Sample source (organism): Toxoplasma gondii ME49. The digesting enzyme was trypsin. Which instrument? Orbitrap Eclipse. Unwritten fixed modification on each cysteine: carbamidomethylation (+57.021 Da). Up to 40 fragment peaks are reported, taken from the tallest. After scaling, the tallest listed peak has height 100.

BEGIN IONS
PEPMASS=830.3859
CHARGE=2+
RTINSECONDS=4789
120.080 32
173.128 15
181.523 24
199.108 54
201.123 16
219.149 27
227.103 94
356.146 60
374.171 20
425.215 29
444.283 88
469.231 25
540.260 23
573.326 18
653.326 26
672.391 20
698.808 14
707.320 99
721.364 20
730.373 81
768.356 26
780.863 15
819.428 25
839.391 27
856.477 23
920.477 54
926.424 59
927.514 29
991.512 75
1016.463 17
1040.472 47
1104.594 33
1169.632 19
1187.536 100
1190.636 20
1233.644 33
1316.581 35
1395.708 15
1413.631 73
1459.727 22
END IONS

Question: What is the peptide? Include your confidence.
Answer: VFPEFNSADIDSYR
Confidence in the match: 99%

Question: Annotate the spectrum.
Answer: F immonium = 120.080, a2 = 219.149, internal-FPE = 374.171, y3 = 425.215, y5 = 653.326, y12-NH3²⁺ = 698.808, y12²⁺ = 707.320, y6 = 768.356, y7 = 839.391, y8 = 926.424, y9 = 1040.472, y10 = 1187.536, y11 = 1316.581, y12 = 1413.631
Likely co-fragmented peptide: VTPEELATM[Oxidation]VEPSLK (2+), giving b2 = 201.123, y4 = 444.283, y5 = 573.326, y6 = 672.391, y7 = 819.428, y8 = 920.477, y9 = 991.512, y10 = 1104.594, y11 = 1233.644